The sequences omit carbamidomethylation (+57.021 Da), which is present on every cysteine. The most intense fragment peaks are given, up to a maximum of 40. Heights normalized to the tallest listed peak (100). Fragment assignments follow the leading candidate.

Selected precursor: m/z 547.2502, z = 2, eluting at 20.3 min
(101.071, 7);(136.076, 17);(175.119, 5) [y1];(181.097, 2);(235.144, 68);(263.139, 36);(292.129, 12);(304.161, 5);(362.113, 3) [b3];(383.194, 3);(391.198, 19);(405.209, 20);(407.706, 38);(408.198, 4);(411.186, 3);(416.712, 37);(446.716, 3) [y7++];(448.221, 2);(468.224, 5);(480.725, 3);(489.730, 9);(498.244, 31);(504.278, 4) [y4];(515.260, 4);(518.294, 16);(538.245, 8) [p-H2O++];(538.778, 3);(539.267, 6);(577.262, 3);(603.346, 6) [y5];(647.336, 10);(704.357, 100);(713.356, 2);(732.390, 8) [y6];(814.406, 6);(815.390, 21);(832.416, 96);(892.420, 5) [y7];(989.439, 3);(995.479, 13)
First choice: NSCEVEISR (good, 90%)
PTMs: only the fixed ones
Formula: C42H72N14O18S
Share of listed intensity explained: 6%
Measured neutral mass: 1092.486 Da

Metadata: For these spectra the fragmentation method was HCD. Material: synthetic peptides.